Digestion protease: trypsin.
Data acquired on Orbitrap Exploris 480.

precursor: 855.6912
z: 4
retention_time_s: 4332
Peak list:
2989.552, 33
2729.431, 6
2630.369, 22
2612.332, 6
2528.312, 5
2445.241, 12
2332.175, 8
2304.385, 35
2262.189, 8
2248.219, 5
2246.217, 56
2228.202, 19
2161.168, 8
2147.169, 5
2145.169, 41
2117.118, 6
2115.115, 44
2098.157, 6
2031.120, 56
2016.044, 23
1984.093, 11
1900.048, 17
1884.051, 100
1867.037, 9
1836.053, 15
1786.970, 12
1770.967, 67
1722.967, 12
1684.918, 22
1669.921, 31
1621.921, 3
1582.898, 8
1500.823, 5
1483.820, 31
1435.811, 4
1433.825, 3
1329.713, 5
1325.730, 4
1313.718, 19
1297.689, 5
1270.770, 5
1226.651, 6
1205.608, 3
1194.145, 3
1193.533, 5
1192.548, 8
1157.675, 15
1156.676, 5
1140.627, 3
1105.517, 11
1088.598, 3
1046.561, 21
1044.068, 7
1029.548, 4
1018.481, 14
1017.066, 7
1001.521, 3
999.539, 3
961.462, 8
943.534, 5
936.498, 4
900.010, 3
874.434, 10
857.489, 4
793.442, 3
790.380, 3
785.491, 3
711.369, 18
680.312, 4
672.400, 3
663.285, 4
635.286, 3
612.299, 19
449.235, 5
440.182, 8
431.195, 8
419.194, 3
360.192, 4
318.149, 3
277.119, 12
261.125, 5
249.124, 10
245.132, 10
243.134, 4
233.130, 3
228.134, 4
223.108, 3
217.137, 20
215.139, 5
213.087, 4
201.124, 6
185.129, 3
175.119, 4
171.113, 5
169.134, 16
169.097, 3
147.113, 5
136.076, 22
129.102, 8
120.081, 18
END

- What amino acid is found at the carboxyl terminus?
  Lysine, symbol K.

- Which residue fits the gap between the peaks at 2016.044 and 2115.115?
  They sit 99.071 apart, and that matches valine (V) (residue mass 99.068).

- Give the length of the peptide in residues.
  31 residues.

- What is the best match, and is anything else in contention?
  IMADPYVGKLAFFRVYSGVLSSGSYVYNSTK
Probability: 99%

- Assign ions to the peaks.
  2115.115 -> b19, 2989.552 -> y27, 2016.044 -> b18, 136.076 -> imm Y, 2630.369 -> y24, 217.137 -> a2, 2228.202 -> b20, 612.299 -> y5, 120.081 -> imm F, 711.369 -> y6, 1018.481 -> y9, 2445.241 -> y22, 1105.517 -> y10, 874.434 -> y7, 245.132 -> b2, 961.462 -> y8, 129.102 -> y1-H2O, 2332.175 -> y21, 1192.548 -> y11, 431.195 -> b4, 2729.431 -> y25, 2612.332 -> y24-H2O, 449.235 -> y4, 147.113 -> y1, 2528.312 -> b24-H2O, 936.498 -> b16²⁺, 360.192 -> internal PYV, 790.380 -> b7
Probably co-isolated: LGM(ox)TNFLTSVGLPAVPQMVYRPR, charge 3, m/z 855.12; its peaks: 171.113 -> b2, 175.119 -> y1, 318.149 -> b3, 419.194 -> b4, 680.312 -> b6, 1046.561 -> y8, 1313.718 -> y11, 1483.820 -> y13, 1582.898 -> y14, 1669.921 -> y15, 1770.967 -> y16, 1884.051 -> y17, 2031.120 -> y18, 2145.169 -> y19, 2246.217 -> y20